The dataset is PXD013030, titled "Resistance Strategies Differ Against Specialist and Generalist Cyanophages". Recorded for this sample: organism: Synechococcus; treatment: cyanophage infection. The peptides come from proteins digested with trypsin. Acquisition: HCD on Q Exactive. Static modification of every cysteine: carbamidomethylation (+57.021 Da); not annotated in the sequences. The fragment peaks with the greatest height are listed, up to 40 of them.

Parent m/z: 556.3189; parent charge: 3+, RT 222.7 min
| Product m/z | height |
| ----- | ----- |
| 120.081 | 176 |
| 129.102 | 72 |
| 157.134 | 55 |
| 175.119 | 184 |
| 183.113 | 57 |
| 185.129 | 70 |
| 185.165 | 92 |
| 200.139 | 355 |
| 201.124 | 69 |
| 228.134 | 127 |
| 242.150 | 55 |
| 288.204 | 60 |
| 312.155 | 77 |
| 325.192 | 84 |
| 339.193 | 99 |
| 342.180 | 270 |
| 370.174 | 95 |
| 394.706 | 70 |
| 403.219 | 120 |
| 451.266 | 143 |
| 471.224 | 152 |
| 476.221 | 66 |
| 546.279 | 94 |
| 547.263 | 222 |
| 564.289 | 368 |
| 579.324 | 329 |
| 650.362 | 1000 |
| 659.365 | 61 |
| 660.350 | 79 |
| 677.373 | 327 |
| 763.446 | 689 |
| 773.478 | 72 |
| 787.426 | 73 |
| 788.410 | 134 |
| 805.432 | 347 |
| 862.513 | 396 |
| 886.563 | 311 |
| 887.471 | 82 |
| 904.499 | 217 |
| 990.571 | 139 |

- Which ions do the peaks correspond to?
  175.119 is y1; 288.204 is y2; 451.266 is y3; 579.324 is y4; 650.362 is y5; 763.446 is y6; 862.513 is y7; 990.571 is y8; 564.289 is b5; 677.373 is b6; 339.193 is b6(2+); 805.432 is b7; 403.219 is b7(2+); 904.499 is b8; 476.221 is b4-NH3; 546.279 is b5-H2O; 547.263 is b5-NH3; 659.365 is b6-H2O; 660.350 is b6-NH3; 787.426 is b7-H2O; 788.410 is b7-NH3; 394.706 is b7-NH3(2+); 887.471 is b8-NH3; 157.134 is int(AL-CO); 185.129 is int(AL); 200.139 is int(LN-CO); 228.134 is int(LN); 242.150 is int(LQ)

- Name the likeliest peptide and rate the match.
  QHLNALQVIAQYLR - 0.99